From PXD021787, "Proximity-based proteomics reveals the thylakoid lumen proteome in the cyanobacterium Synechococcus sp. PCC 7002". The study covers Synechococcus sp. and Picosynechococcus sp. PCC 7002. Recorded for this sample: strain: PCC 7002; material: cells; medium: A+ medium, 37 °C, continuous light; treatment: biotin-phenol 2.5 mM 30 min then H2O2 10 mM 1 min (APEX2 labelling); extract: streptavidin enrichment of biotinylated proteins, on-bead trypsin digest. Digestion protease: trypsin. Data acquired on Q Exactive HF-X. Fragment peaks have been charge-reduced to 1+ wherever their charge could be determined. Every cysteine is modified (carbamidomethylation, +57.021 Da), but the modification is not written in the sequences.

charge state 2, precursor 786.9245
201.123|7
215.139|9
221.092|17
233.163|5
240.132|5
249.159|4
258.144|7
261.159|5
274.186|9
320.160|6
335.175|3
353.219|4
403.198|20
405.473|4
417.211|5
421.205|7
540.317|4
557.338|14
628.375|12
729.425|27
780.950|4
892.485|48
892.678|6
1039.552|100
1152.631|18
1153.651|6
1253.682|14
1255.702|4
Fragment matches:
557.338 y5
628.375 y6
729.425 y7
892.485 y8
1039.552 y9
1152.631 y10
1253.682 y11
221.092 b2
320.160 b3
421.205 b4
540.317 y5-NH3
403.198 b4-H2O
201.123 internal VT
215.139 internal TI
233.163 internal IF-CO
240.132 internal GVT-H2O
258.144 internal GVT
261.159 internal IF
Peptide matches:
- YGVTIFYTAPTAIR (0.99)
Mass error: -0.2 ppm | Share of listed intensity explained: 87% | Bonds covered: 8 of 13 | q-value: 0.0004 | Protein: Acetyl-coenzyme A synthetase (acs, A0ABT6F250) | Residues: 356-369 | Measured neutral mass: 1571.834 Da